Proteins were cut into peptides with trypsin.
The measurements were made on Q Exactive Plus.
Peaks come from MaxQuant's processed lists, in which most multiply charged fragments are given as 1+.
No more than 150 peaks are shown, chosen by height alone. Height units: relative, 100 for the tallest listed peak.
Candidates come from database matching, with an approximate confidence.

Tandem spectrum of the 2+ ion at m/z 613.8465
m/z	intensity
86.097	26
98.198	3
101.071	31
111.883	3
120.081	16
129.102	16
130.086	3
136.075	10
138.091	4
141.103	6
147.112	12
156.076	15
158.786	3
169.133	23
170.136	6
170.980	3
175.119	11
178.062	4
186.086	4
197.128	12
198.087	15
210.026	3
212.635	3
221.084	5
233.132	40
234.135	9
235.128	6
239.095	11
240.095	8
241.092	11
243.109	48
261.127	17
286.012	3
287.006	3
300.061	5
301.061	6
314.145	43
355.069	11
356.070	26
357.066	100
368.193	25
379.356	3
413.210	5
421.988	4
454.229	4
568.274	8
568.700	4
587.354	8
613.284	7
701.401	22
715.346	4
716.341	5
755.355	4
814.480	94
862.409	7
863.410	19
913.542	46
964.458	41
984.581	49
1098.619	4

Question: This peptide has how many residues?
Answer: The peptide is 11 residues long.

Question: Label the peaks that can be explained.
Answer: 175.119 y1 +R; 587.354 y5; 701.401 y6 +N; 814.480 y7 +L; 913.542 y8 +V; 984.581 y9 +A; 1098.619 y10 +N; 243.109 b2 +(cam)-AN; 314.145 b3 +A; 413.210 b4 +V; 101.071 a1; 186.086 internal-NA; 86.097 imm. L/I

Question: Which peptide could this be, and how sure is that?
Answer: (cam)-ANAVLNALVER (highly likely)

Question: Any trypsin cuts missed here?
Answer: None.

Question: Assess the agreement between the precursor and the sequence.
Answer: Taking 613.8462 as the calculated m/z, the error equals +0.5 ppm.

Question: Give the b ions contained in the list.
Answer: b2, b3 and b4.